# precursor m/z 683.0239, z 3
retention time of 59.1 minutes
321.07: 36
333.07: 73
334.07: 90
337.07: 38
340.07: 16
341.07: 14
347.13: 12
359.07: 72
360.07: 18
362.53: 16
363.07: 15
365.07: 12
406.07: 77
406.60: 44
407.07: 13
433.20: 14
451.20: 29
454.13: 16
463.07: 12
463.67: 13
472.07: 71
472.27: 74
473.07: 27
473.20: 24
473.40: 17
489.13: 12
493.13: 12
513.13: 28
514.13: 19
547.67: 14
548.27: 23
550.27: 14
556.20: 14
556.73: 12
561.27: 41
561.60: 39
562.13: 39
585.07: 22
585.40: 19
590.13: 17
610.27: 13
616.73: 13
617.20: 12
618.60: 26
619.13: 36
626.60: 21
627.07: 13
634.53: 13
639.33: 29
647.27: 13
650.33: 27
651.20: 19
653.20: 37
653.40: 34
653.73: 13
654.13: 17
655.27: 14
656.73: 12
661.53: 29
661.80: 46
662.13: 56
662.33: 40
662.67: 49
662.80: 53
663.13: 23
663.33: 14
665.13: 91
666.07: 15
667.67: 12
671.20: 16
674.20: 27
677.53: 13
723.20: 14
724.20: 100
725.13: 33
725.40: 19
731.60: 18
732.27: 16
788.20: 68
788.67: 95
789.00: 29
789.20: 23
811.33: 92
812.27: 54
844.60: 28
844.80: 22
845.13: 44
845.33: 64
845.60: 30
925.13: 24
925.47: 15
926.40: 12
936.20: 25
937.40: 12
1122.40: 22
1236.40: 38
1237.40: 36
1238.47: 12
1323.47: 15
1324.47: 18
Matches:
#1 (+304.21)-QQYPDWNPEILPSR 0.99
Modified residues: a TMTpro tag on the N-terminus | Precursor mass error: +0.2 ppm | Intensity explained: 34% | Bonds covered: 9 of 13 | Source protein: Zinc finger protein 638 (ZNF638, Q14966) | Position in protein: 459-472
Assignments: b3 at 724.20 | b10^2 at 788.67 | y7 at 811.33 | y7^2 at 406.07 | y4 at 472.27 | y3 at 359.07 | b11^2 at 845.33 | y11^2 at 662.13 | y7 13C at 812.27 | b2 at 561.27 | b7 at 1236.40 | b7 13C at 1237.40 | b7^2 at 619.13 | b3 13C at 725.13 | b6 at 1122.40 | y5 at 585.07 | y3 13C at 360.07 | y4-H2O or y8-H2O^2 at 454.13 | y8 at 925.47 | y11 at 1323.47 | b1 at 433.20 | y9^2 at 556.20 | y8^2 at 463.07

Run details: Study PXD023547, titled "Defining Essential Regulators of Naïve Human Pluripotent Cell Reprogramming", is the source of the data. Sample source (organism): Homo sapiens. Sample details: material: pluripotent stem cell chromatin; extract: anti-PCGF3+5 chromatin immunoprecipitation (RIME). Protein cleavage by trypsin. Precursors were fragmented using CID; instrument: Orbitrap Fusion Lumos. MS2 resolution: low (0.5 m/z tolerance).